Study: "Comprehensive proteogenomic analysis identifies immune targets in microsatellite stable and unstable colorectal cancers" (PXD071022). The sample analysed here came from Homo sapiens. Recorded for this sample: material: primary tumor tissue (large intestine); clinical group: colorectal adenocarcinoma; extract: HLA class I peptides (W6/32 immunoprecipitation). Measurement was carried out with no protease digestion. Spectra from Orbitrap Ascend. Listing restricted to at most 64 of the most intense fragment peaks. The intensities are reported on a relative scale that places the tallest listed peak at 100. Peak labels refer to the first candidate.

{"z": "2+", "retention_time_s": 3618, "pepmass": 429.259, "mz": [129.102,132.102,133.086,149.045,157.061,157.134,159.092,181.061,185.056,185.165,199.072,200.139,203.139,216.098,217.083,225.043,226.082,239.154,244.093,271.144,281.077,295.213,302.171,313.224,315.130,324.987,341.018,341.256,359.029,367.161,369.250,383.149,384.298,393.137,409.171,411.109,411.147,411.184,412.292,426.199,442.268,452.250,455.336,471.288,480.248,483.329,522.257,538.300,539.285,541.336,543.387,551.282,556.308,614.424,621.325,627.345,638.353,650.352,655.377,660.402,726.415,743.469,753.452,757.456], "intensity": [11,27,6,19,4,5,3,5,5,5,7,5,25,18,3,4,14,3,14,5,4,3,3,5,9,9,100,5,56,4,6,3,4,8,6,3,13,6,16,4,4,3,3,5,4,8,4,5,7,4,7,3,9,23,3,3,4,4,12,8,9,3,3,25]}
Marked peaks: y1 132.102; y2 203.139; y6 614.424; a2 216.098; internal AKLV 412.292; b2 244.093; b2-H2O 226.082; b6 655.377; b3 315.130; b7 726.415; b5 556.308; y5 543.387; b5-NH3 539.285; internal AKL 313.224; internal KLV 341.256; b5-H2O 538.300; b4-NH3 426.199; b6-NH3 638.353; internal EAKL 442.268; y7 743.469
Sequences that fit:
* NEAKLVAL - very strong, 99%
Molecular formula: C38H68N10O12; Calculated mass: 856.5018 Da; Intensity explained: 36%; Backbone bonds with an ion: 6 of 7; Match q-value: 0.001; Protein match: GTPase-activating protein and VPS9 domain-containing protein 1 (GAPVD1, Q14C86); Precursor neutral mass: 856.503 Da